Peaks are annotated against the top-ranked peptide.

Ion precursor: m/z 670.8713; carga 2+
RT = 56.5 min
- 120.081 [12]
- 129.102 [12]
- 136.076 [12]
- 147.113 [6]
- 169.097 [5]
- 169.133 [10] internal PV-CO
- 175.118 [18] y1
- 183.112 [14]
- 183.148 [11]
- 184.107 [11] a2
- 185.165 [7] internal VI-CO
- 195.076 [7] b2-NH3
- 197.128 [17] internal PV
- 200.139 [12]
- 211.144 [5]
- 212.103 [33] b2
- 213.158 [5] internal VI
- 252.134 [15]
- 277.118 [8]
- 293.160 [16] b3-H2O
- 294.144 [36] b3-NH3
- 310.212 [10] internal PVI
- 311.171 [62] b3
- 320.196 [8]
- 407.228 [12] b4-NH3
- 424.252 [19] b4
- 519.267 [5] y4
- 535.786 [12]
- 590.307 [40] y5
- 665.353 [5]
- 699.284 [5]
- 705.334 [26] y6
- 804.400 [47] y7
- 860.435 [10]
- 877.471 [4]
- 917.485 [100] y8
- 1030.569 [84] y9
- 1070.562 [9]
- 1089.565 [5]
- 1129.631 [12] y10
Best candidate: NPVILVDAC(+57.02)AIR
Probability correct: 99%
Modifications: carbamidomethylation on C9; Formula: C58H101N17O17S; Monoisotopic mass: 1339.7282 Da; Precursor error: -0.1 ppm; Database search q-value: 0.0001; Taxon: Aspergillus brasiliensis; Order taken from the database: N1-P2, C9-I11

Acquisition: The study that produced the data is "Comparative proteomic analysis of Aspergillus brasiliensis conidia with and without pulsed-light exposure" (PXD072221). The sample under study is from Aspergillus brasiliensis CBS 101740. Experimental condition: strain: CBS 101740; material: conidia; treatment: untreated control; dose: 0 J/cm2. Enzymatic digestion was performed using trypsin. The mass spectrometer used for acquisition was Q Exactive HF.